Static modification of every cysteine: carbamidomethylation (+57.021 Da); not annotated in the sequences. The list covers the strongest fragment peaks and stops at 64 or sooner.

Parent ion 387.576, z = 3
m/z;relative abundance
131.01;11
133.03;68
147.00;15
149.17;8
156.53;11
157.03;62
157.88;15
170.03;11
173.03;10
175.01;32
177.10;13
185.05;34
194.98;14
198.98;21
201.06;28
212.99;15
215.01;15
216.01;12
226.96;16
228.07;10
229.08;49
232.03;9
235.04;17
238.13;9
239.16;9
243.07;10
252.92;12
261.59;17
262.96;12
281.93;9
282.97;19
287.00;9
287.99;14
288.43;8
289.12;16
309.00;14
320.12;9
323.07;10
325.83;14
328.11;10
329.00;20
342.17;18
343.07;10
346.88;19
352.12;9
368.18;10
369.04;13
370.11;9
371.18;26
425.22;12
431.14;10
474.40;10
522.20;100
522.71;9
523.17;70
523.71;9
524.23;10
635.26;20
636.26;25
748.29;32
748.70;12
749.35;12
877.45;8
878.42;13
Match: ALVELLPHLR
ID confidence: very strong
Modified residues: none; Molecular formula: C54H93N15O13; Calculated mass: 1159.7077 Da; Explained intensity: 29%; Order not fixed by the main ion series: A1-L2
Assigned peaks:
- 157.03: a2 or y1-H2O
- 175.01: y1
- 185.05: b2
- 261.59: y4 2+
- 287.99: y2
- 320.12: b6 2+
- 425.22: y3
- 522.20: y4
- 635.26: y5
- 748.29: y6
- 877.45: y7

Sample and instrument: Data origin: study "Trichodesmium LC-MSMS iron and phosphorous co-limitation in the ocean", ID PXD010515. Organism: Trichodesmium erythraeum IMS101. Recorded for this sample: strain: IMS101. Proteolytic enzyme: trypsin. Spectrometer: Orbitrap Fusion. The fragment scans are low resolution (about ±0.5 m/z).